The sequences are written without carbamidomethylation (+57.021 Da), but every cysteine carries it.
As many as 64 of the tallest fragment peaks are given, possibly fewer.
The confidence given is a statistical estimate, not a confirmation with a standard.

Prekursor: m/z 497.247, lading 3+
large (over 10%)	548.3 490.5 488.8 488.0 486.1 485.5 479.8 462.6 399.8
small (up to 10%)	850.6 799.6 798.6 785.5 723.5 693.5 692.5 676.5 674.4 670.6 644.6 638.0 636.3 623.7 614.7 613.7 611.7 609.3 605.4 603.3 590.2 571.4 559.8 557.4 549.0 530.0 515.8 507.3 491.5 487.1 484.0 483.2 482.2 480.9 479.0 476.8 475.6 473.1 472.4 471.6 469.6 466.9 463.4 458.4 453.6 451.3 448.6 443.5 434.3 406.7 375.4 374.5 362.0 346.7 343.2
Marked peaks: y5 548.3, y6 +G 605.4, y7 +S 692.5, b4 343.2, b6 +VE 571.4, b7 +V 670.6, b8 +Q 798.6, b8++ 399.8, b9++ +S 443.5
Best candidate: SPASVEVQSGGSTQR (fairly high, 90%)
Mods: none | Source protein: Glycoside hydrolase family 71 protein (SELMODRAFT_87940, D8R7E7) | Position in protein: 349-363 | Organism: Selaginella moellendorffii | Neutral mass: 1488.719 Da

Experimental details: Sample organism: Selaginella moellendorffii. The protease here was trypsin. The instrument used was Orbitrap Fusion Lumos. Fragment m/z values are accurate only to about 0.5.